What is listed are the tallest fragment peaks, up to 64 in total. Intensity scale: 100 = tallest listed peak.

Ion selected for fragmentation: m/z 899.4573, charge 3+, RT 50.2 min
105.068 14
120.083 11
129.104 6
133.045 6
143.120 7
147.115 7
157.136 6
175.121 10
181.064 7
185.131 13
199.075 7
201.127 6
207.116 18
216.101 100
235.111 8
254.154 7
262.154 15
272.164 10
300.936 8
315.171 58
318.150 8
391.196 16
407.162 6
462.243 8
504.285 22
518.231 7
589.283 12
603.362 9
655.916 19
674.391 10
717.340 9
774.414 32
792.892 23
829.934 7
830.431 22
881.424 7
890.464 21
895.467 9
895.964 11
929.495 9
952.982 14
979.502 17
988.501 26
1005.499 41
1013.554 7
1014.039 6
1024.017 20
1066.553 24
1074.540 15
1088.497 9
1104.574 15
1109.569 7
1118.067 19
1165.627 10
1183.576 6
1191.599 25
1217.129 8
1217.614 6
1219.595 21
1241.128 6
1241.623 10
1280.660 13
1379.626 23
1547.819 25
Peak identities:
589.283	y5
717.340	y6
830.431	y7
929.495	y8
1066.553	y9
1165.627	y10
1280.660	y11
1547.819	y14
774.414	y14²⁺
895.467	y16²⁺
952.982	y17²⁺
988.501	y18²⁺
1024.017	y19²⁺
1074.540	y20²⁺
1118.067	y21²⁺
1191.599	y22²⁺
1241.128	y23²⁺
216.101	b2
315.171	b3
462.243	b4
829.934	y15-NH3²⁺
979.502	y18-H2O²⁺
199.075	b2-NH3
207.116	int. FS-CO
235.111	int. FS
120.083	immonium F
895.964	y16²⁺ M+1
1241.623	y23²⁺ M+1
Suggested sequence: SQVFSTAADNQPAVDVHVLQGERPM (99%)
Mods: none; Chemical formula: C115H182N34O39S; Monoisotopic mass: 2695.3024 Da; Matched intensity: 57%; Bond coverage: 16 of 24; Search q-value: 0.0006; Neutral mass: 2695.350 Da; Specificity: one end was not made by the enzyme; Order not fixed by the main ion series: S1-Q2, N10-Q11, P12-V14, G21-M25

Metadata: Sample conditions: material: bacterial cells; medium: meat simulation medium; time: exponential growth phase. The digest was prepared with trypsin. Which instrument and fragmentation? Q Exactive HF-X and HCD.